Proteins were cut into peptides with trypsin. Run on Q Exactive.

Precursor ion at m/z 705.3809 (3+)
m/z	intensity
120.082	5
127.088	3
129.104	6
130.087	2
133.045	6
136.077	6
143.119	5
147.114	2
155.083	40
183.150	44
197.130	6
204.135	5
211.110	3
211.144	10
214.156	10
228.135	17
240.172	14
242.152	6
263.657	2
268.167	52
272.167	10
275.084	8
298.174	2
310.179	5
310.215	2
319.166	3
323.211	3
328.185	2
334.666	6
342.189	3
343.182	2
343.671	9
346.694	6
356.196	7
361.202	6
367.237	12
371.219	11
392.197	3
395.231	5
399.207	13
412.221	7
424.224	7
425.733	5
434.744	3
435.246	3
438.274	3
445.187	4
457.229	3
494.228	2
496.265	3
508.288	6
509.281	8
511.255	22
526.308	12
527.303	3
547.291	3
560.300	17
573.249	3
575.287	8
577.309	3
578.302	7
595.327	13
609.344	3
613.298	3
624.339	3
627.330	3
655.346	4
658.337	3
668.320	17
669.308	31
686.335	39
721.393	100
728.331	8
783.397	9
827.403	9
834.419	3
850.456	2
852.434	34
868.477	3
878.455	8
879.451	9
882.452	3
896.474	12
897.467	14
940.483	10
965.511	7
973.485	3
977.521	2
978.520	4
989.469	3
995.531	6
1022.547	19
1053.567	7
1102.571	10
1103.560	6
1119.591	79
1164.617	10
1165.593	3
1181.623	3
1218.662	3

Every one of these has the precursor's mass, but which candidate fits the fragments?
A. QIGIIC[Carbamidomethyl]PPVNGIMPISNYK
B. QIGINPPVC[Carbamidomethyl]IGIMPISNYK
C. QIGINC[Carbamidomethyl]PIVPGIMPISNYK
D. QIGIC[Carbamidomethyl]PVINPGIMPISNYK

Option C.

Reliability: high
Fragment annotation: [(147.114, "y1"), (310.179, "y2"), (424.224, "y3"), (511.255, "y4"), (624.339, "y5"), (721.393, "y6"), (361.202, "y6²⁺"), (852.434, "y7"), (965.511, "y8"), (1022.547, "y9"), (1119.591, "y10"), (560.300, "y10²⁺"), (1218.662, "y11"), (242.152, "b2"), (526.308, "b5"), (686.335, "b6"), (783.397, "b7"), (896.474, "b8"), (995.531, "b9"), (129.104, "y1-H2O"), (130.087, "y1-NH3"), (494.228, "y4-NH3"), (834.419, "y7-H2O"), (1102.571, "y10-NH3"), (395.231, "b4-NH3"), (508.288, "b5-H2O"), (509.281, "b5-NH3"), (668.320, "b6-H2O"), (669.308, "b6-NH3"), (878.455, "b8-H2O"), (879.451, "b8-NH3"), (977.521, "b9-H2O"), (978.520, "b9-NH3"), (214.156, "a2"), (658.337, "a6"), (868.477, "a8"), (127.088, "PG-CO internal"), (155.083, "PG internal"), (183.150, "PI-CO internal"), (197.130, "VP internal"), (211.144, "PI internal"), (228.135, "IN internal"), (268.167, "PGI internal"), (275.084, "NC[Carbamidomethyl] internal"), (310.215, "PIV internal"), (342.189, "IMP internal"), (367.237, "IVPG internal"), (399.207, "PGIM internal"), (412.221, "PISN internal"), (445.187, "GINC[Carbamidomethyl] internal"), (496.265, "PGIMP internal"), (575.287, "PISNY internal"), (609.344, "PGIMPI internal"), (133.045, "C(cam) immonium"), (136.077, "Y immonium")]